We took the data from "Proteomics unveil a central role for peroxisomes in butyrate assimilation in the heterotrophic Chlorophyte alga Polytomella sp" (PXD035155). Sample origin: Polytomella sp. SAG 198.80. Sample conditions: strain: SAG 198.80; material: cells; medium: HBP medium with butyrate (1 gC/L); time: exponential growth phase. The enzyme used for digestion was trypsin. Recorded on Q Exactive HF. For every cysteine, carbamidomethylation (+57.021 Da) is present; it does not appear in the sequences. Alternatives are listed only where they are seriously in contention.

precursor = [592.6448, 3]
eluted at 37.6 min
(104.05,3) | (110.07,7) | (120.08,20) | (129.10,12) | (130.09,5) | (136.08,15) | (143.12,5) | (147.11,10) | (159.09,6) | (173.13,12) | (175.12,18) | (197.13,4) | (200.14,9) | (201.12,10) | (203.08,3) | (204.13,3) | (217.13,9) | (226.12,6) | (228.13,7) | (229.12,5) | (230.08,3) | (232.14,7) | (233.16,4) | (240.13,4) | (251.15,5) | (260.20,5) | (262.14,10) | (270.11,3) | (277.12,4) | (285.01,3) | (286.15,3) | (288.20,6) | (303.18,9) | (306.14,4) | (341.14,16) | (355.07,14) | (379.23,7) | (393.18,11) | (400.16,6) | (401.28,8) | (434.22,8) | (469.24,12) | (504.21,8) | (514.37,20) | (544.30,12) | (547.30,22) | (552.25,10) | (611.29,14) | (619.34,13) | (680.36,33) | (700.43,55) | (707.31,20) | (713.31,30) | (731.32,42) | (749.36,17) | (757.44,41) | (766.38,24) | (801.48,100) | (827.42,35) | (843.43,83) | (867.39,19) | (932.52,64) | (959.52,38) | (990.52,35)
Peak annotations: 104.05 = imm M, 175.12 = y1, 288.20 = y2, 401.28 = y3, 514.37 = y4, 700.43 = y6, 713.31 = b7-H2O, 731.32 = b7, 801.48 = y7, 932.52 = y8
Likeliest peptide: KGEEEASIMTGELLLR - secure, 99%
Modifications: none; Elemental formula: C75H130N20O27S; Bond coverage: 8 of 15; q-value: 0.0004; Observed mass: 1774.913 Da